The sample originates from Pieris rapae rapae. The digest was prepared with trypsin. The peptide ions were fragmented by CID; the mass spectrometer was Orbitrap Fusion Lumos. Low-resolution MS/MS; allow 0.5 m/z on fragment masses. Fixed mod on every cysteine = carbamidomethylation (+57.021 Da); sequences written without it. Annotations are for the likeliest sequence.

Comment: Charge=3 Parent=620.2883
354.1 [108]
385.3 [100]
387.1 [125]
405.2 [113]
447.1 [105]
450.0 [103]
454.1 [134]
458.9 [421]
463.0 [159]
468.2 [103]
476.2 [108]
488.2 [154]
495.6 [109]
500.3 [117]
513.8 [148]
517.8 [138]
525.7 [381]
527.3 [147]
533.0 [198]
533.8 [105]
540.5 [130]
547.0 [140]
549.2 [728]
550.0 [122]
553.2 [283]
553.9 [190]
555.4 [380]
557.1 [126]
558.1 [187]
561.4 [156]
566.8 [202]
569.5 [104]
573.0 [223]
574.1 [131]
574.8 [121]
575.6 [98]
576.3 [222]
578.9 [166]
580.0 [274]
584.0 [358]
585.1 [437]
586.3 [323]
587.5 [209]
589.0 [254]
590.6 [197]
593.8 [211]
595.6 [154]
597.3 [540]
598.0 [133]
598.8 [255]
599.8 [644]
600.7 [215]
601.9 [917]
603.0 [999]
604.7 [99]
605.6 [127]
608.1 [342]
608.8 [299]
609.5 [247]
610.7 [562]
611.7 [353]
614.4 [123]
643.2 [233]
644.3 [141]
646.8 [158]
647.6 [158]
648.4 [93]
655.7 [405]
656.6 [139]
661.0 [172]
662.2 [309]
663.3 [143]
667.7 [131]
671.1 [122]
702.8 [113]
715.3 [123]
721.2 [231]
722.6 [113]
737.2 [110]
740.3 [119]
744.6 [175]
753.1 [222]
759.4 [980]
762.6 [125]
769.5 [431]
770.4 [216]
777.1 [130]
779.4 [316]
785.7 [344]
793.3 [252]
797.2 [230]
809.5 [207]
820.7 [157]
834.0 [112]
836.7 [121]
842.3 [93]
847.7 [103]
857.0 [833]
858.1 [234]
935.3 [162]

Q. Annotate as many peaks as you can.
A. y4 549.2 | y5 +L 662.2 | y6 +F 809.5 | y7^2 +D 463.0 | y9^2 +YE 608.8 | b6 643.2 | b8 +YE 935.3 | b8^2 468.2 | b9^2 +D 525.7 | b11^2 +FL 655.7 | b14^2 +ECL 857.0 | y8^2 or b5-NH3 527.3 | y4 iso1 550.0 | y5 iso1 663.3

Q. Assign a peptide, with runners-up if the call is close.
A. DKDQGVYEDFLECLK
Estimated probability: 99%

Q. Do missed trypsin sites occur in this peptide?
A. Cleavage was missed after K2, for a total of 1.